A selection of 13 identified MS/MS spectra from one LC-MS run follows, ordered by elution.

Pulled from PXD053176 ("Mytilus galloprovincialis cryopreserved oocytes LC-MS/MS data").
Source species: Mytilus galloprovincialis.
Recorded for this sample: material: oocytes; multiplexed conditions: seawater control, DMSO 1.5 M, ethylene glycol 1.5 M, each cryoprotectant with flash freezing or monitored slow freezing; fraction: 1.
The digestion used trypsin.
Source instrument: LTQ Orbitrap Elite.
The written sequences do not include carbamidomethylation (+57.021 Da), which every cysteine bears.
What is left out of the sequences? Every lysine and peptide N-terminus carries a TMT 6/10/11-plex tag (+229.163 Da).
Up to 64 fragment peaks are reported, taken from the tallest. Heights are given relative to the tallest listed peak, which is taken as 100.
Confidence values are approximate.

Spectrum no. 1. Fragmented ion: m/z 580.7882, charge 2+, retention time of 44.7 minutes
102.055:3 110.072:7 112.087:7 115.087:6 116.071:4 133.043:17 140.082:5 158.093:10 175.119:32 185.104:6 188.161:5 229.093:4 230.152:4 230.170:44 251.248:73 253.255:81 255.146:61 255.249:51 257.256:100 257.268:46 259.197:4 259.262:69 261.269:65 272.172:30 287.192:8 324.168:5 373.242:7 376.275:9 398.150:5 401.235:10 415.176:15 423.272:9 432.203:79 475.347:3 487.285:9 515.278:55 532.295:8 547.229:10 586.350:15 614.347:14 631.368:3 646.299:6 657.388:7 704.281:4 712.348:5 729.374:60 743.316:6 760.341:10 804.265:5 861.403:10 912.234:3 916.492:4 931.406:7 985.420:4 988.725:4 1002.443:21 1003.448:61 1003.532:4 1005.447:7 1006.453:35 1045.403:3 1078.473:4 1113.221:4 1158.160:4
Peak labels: 175.119 (y1 +R), 272.172 (y2 +P), 432.203 (y3 +C), 547.229 (y4 +D), 646.299 (y5 +V), 760.341 (y6 +N), 287.192 (b1 +G), 401.235 (b2 +N), 515.278 (b3 +N), 614.347 (b4 +V), 729.374 (b5 +D), 158.093 (y1-NH3), 255.146 (y2-NH3), 415.176 (y3-NH3), 743.316 (y6-NH3), 712.348 (b5-NH3), 259.197 (a1), 373.242 (a2), 487.285 (a3), 586.350 (a4), 112.087 (immonium R-NH3), 133.043 (immonium C(cam)), 230.170 (intact tag)
Candidates, best first: {"GNNVDCPR": 0.99}
PTMs: only the fixed ones
Share of listed intensity explained: 40%
Bonds covered: 7 of 7

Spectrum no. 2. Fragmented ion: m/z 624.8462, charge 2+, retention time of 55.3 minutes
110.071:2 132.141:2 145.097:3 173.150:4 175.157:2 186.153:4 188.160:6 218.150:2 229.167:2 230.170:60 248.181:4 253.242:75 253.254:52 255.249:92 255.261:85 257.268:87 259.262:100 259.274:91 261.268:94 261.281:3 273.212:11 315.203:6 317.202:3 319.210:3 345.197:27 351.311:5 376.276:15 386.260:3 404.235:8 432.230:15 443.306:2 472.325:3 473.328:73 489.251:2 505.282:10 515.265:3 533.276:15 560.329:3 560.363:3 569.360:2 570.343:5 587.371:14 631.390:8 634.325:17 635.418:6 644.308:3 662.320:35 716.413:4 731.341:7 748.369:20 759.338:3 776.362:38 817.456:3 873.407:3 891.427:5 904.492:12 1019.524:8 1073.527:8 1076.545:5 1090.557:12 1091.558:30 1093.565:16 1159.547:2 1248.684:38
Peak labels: 376.276 (y1 +K), 473.328 (y2 +P), 587.371 (y3 +N), 716.413 (y4 +E), 817.456 (y5 +T), 904.492 (y6 +S), 345.197 (b1 +D), 432.230 (b2 +S), 533.276 (b3 +T), 662.320 (b4 +E), 776.362 (b5 +N), 873.407 (b6 +P), 569.360 (y3-H2O), 570.343 (y3-NH3), 515.265 (b3-H2O), 644.308 (b4-H2O), 759.338 (b5-NH3), 317.202 (a1), 404.235 (a2), 505.282 (a3), 634.325 (a4), 748.369 (a5), 1248.684 (precursor), 230.170 (intact tag)
Candidates, best first: {"DSTENPK": 0.99}
PTMs: only the fixed ones
Share of listed intensity explained: 33%
Bonds covered: 6 of 6

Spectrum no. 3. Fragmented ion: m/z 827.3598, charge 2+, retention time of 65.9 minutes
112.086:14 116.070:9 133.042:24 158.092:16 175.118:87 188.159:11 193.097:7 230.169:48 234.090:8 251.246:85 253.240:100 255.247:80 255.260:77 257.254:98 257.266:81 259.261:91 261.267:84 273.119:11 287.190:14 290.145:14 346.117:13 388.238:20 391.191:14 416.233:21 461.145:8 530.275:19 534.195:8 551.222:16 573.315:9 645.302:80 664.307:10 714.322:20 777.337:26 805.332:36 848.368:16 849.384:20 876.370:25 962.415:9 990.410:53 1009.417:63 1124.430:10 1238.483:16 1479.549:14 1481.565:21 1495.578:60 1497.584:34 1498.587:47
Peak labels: 175.118 (y1 +R), 290.145 (y2 +D), 391.191 (y3 +T), 551.222 (y4 +C), 664.307 (y5 +L), 849.384 (y7 +AN), 1009.417 (y8 +C), 1238.483 (y10 +ND), 287.190 (b1 +G), 416.233 (b2 +E), 530.275 (b3 +N), 645.302 (b4 +D), 805.332 (b5 +C), 876.370 (b6 +A), 990.410 (b7 +N), 158.092 (y1-NH3), 273.119 (y2-NH3), 534.195 (y4-NH3), 388.238 (a2), 777.337 (a5), 848.368 (a6), 962.415 (a7), 346.117 (internal CAN), 461.145 (internal NDCA), 112.086 (immonium R-NH3), 133.042 (immonium C(cam)), 230.169 (intact tag)
Candidates, best first: {"GENDCANLCTDR": 0.99}
PTMs: only the fixed ones
Share of listed intensity explained: 42%
Bonds covered: 11 of 11

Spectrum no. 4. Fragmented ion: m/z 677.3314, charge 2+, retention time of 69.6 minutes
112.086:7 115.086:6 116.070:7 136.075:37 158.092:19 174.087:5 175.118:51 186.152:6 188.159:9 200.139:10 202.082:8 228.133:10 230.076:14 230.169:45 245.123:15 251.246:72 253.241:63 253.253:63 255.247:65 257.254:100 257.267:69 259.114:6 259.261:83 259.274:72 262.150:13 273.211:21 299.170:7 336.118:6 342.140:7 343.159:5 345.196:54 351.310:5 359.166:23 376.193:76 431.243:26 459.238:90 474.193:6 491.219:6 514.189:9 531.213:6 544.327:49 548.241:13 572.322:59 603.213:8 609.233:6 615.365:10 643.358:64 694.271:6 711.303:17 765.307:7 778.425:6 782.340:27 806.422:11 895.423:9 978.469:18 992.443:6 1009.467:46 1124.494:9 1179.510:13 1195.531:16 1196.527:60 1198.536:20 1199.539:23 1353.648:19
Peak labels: 175.118 (y1 +R), 262.150 (y2 +S), 376.193 (y3 +N), 491.219 (y4 +D), 548.241 (y5 +G), 711.303 (y6 +Y), 782.340 (y7 +A), 895.423 (y8 +I), 1009.467 (y9 +N), 345.196 (b1 +D), 459.238 (b2 +N), 572.322 (b3 +I), 643.358 (b4 +A), 806.422 (b5 +Y), 978.469 (b7 +GD), 158.092 (y1-NH3), 245.123 (y2-NH3), 359.166 (y3-NH3), 474.193 (y4-NH3), 531.213 (y5-NH3), 694.271 (y6-NH3), 765.307 (y7-NH3), 992.443 (y9-NH3), 431.243 (a2), 544.327 (a3), 615.365 (a4), 778.425 (a5), 1353.648 (precursor), 174.087 (internal NS-CO), 200.139 (internal NI-CO), 202.082 (internal NS), 228.133 (internal NI), 230.076 (internal DN), 299.170 (internal NIA), 336.118 (internal YGD), 112.086 (immonium R-NH3), 136.075 (immonium Y), 230.169 (intact tag)
Candidates, best first: {"DNIAYGDNSR": 0.99}
PTMs: only the fixed ones
Share of listed intensity explained: 52%
Bonds covered: 9 of 9

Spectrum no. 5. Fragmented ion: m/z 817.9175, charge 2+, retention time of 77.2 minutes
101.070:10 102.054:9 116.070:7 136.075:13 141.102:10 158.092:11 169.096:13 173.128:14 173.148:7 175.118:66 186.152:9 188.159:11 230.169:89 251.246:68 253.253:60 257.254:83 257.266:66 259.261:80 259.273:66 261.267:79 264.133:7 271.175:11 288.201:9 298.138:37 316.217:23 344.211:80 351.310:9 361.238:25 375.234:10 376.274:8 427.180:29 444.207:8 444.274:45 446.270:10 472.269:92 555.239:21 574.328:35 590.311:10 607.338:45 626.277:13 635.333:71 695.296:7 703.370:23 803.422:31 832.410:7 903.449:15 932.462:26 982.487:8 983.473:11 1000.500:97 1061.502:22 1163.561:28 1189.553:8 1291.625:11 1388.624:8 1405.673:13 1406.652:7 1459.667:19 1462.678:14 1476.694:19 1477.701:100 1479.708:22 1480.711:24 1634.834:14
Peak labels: 175.118 (y1 +R), 288.201 (y2 +I), 375.234 (y3 +S), 446.270 (y4 +A), 574.328 (y5 +Q), 703.370 (y6 +E), 832.410 (y7 +E), 903.449 (y8 +A), 1000.500 (y9 +P), 1163.561 (y10 +Y), 1291.625 (y11 +Q), 344.211 (b1 +N), 472.269 (b2 +Q), 635.333 (b3 +Y), 803.422 (b5 +PA), 932.462 (b6 +E), 1061.502 (b7 +E), 1189.553 (b8 +Q), 158.092 (y1-NH3), 271.175 (y2-NH3), 982.487 (y9-H2O), 983.473 (y9-NH3), 316.217 (a1), 444.274 (a2), 607.338 (a3), 1634.834 (precursor), 141.102 (internal PA-CO), 169.096 (internal PA), 298.138 (internal PAE), 427.180 (internal PAEE), 555.239 (internal PAEEQ), 626.277 (internal PAEEQA), 101.070 (immonium Q), 102.054 (immonium E), 136.075 (immonium Y), 230.169 (intact tag)
Candidates, best first: {"NQYPAEEQASIR": 0.99}
PTMs: only the fixed ones
Share of listed intensity explained: 55%
Bonds covered: 11 of 11

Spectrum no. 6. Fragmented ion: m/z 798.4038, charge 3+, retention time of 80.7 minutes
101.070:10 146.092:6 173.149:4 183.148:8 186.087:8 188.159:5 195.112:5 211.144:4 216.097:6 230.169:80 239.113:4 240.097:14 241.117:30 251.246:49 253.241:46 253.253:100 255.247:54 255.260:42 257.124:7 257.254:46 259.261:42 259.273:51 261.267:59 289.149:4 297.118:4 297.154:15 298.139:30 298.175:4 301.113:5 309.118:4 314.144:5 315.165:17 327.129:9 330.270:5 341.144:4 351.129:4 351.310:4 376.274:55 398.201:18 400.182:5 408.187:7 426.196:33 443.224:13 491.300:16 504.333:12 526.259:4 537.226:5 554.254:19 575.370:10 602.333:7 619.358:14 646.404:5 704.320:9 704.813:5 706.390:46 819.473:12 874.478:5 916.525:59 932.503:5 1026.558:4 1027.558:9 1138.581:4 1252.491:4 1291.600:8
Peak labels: 376.274 (y1 +K), 504.333 (y2 +Q), 575.370 (y3 +A), 646.404 (y4 +A), 932.503 (b4), 1291.600 (b7 +EDD), 101.070 (immonium Q), 230.169 (intact tag)
Candidates, best first: {"KDDDEDDDIGGNAAQK": 0.90}
PTMs: only the fixed ones
Share of listed intensity explained: 16%
Bonds covered: 6 of 15

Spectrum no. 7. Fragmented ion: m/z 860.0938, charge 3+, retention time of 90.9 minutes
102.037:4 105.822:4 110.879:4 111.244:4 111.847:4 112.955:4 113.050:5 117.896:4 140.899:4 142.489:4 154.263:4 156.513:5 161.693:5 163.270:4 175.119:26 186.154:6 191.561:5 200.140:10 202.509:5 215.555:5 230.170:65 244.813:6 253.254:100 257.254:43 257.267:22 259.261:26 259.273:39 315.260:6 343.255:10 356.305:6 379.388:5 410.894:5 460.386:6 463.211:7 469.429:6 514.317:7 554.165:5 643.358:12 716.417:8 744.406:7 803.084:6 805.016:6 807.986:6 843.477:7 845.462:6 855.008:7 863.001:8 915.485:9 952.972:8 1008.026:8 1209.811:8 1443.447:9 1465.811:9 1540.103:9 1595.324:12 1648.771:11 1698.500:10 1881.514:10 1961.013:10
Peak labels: 175.119 (y1 +R), 1648.771 (y12), 343.255 (b1 +L), 514.317 (b3 +GN), 643.358 (b4 +E), 744.406 (b5 +T), 843.477 (b6 +V), 315.260 (a1), 716.417 (a5), 230.170 (intact tag)
Candidates, best first: {"LGNETVSGDDDEDDQNLKR": 0.90}
PTMs: only the fixed ones
Share of listed intensity explained: 24%
Bonds covered: 7 of 18

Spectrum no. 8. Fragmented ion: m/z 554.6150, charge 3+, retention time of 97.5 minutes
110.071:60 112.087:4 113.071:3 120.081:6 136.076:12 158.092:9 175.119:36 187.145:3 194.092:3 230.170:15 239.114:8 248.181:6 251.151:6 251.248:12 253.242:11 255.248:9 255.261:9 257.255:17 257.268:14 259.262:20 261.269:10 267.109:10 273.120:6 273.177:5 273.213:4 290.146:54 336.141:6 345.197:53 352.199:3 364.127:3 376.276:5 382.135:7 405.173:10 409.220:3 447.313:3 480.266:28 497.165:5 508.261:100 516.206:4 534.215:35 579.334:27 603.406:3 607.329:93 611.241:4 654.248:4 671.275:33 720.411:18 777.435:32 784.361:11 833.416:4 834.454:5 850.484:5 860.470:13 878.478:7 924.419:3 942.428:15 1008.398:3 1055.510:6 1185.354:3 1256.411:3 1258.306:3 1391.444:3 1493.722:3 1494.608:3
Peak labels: 175.119 (y1 +R), 290.146 (y2 +D), 405.173 (y3 +D), 534.215 (y4 +E), 671.275 (y5 +H), 336.141 (y5²⁺), 784.361 (y6 +L), 942.428 (y8 +GT), 1055.510 (y9 +I), 345.197 (b1 +D), 508.261 (b2 +Y), 607.329 (b3 +V), 720.411 (b4 +I), 777.435 (b5 +G), 878.478 (b6 +T), 158.092 (y1-NH3), 273.120 (y2-NH3), 516.206 (y4-H2O), 654.248 (y5-NH3), 924.419 (y8-H2O), 860.470 (b6-H2O), 480.266 (a2), 579.334 (a3), 850.484 (a6), 239.114 (internal HE-CO), 251.151 (internal LH), 267.109 (internal HE), 352.199 (internal TLH), 364.127 (internal HED-H2O), 382.135 (internal HED), 409.220 (internal GTLH), 497.165 (internal HEDD), 110.071 (immonium H), 112.087 (immonium R-NH3), 136.076 (immonium Y), 230.170 (intact tag)
Candidates, best first: {"DYVIGTLHEDDR": 0.99}
PTMs: only the fixed ones
Share of listed intensity explained: 81%
Bonds covered: 11 of 11

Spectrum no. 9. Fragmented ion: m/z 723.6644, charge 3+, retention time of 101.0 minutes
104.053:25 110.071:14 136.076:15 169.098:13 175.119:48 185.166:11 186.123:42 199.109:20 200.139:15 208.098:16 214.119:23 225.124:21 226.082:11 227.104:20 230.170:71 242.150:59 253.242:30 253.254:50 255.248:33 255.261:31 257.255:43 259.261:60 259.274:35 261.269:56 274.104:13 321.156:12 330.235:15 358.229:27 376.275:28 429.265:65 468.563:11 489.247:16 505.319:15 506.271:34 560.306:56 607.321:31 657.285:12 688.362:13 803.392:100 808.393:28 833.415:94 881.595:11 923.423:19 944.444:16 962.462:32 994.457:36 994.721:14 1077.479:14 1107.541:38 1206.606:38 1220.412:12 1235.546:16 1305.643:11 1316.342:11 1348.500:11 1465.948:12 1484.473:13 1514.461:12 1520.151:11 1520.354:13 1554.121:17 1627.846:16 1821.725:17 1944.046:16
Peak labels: 175.119 (y1 +R), 506.271 (y4 +PAY), 607.321 (y5 +T), 833.415 (y7 +PE), 962.462 (y8 +E), 1077.479 (y9 +D), 1235.546 (y11 +SA), 358.229 (b1 +Q), 429.265 (b2 +A), 560.306 (b3 +M), 688.362 (b4 +Q), 803.392 (b5 +D), 321.156 (y2-NH3), 489.247 (y4-NH3), 944.444 (y8-H2O), 330.235 (a1), 274.104 (internal SAD), 104.053 (immonium M), 136.076 (immonium Y), 230.170 (intact tag)
Candidates, best first: {"QAMQDMSADEPETPAYR": 0.99}
PTMs: only the fixed ones
Share of listed intensity explained: 41%
Bonds covered: 12 of 16

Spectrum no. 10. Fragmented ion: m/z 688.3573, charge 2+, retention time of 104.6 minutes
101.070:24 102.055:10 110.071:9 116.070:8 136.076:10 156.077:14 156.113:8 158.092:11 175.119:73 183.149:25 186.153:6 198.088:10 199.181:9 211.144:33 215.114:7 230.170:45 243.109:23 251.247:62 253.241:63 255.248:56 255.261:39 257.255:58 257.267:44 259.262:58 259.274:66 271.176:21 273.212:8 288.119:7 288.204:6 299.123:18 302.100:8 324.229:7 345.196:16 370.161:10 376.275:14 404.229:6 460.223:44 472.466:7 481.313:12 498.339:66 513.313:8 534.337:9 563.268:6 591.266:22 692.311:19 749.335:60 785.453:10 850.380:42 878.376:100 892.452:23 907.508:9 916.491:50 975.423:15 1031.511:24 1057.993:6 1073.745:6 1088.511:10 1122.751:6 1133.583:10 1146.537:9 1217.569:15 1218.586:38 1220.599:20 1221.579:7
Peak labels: 175.119 (y1 +R), 288.204 (y2 +I), 498.339 (y4 +PL), 785.453 (y7 +TGE), 916.491 (y8 +M), 1031.511 (y9 +D), 345.196 (b1 +D), 460.223 (b2 +D), 591.266 (b3 +M), 692.311 (b4 +T), 749.335 (b5 +G), 878.376 (b6 +E), 975.423 (b7 +P), 1088.511 (b8 +L), 158.092 (y1-NH3), 271.176 (y2-NH3), 481.313 (y4-NH3), 563.268 (a3), 850.380 (a6), 288.119 (internal TGE), 324.229 (internal PLI), 102.055 (immonium E), 230.170 (intact tag)
Candidates, best first: {"DDMTGEPLIR": 0.99}
PTMs: only the fixed ones
Share of listed intensity explained: 44%
Bonds covered: 9 of 9

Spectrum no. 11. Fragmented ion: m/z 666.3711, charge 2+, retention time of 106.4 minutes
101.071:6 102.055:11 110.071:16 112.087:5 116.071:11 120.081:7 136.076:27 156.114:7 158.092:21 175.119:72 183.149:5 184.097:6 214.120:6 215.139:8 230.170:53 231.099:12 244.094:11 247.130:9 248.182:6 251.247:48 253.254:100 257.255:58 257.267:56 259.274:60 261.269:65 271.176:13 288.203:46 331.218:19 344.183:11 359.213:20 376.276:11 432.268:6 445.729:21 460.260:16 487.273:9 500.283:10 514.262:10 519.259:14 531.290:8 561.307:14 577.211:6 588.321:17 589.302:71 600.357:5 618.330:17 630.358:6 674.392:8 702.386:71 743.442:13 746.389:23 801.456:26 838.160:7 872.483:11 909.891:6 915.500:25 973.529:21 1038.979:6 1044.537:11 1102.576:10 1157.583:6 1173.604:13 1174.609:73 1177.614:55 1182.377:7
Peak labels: 175.119 (y1 +R), 288.203 (y2 +L), 531.290 (y4 +NE), 630.358 (y5 +V), 743.442 (y6 +L), 872.483 (y7 +E), 973.529 (y8 +T), 487.273 (y8²⁺), 359.213 (b1 +E), 460.260 (b2 +T), 589.302 (b3 +E), 702.386 (b4 +L), 801.456 (b5 +V), 915.500 (b6 +N), 1044.537 (b7 +E), 158.092 (y1-NH3), 271.176 (y2-NH3), 514.262 (y4-NH3), 331.218 (a1), 432.268 (a2), 561.307 (a3), 674.392 (a4), 344.183 (internal TEL), 102.055 (immonium E), 112.087 (immonium R-NH3), 230.170 (intact tag)
Candidates, best first: {"ETELVNELR": 0.99}
PTMs: only the fixed ones
Share of listed intensity explained: 42%
Bonds covered: 8 of 8

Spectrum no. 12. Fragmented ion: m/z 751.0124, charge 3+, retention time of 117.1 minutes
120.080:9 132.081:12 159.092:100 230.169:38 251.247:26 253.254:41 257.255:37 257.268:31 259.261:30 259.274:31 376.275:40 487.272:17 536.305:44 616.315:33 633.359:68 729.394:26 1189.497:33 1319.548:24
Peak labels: 376.275 (y1 +K), 536.305 (y2 +C), 633.359 (y3 +P), 487.272 (b2 +QE), 616.315 (b3 +E), 729.394 (b4 +L), 1189.497 (b8), 159.092 (immonium W), 230.169 (intact tag)
Candidates, best first: {"QEELDDDDEWNPCK": 0.99}
PTMs: only the fixed ones
Share of listed intensity explained: 62%
Bonds covered: 7 of 13

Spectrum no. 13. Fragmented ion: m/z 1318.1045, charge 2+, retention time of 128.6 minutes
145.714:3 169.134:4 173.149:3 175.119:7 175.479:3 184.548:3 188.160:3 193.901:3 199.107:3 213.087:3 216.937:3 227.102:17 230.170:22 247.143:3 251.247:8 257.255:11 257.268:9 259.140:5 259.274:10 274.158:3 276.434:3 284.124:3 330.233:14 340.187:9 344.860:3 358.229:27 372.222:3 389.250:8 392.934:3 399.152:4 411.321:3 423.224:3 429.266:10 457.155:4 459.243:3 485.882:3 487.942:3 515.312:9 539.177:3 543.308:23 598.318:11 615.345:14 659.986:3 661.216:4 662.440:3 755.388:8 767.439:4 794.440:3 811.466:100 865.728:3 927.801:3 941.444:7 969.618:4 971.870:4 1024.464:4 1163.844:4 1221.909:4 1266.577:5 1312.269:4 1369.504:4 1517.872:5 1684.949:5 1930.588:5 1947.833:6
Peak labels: 175.119 (y1 +R), 389.250 (y3 +IT), 615.345 (y5 +PE), 811.466 (y7 +PV), 358.229 (b1 +Q), 429.266 (b2 +A), 543.308 (b3 +N), 755.388 (b5 +PD), 941.444 (b7 +AD), 259.140 (y2-NH3), 372.222 (y3-NH3), 598.318 (y5-NH3), 794.440 (y7-NH3), 330.233 (a1), 515.312 (a3), 199.107 (internal PE-CO), 213.087 (internal PD), 227.102 (internal PE), 284.124 (internal PDA), 340.187 (internal PEI), 399.152 (internal PDAD), 423.224 (internal PVPE), 230.170 (intact tag)
Candidates, best first: {"QANPDADMETEDYDPVPEITR": 0.90}
PTMs: only the fixed ones
Share of listed intensity explained: 65%
Bonds covered: 9 of 20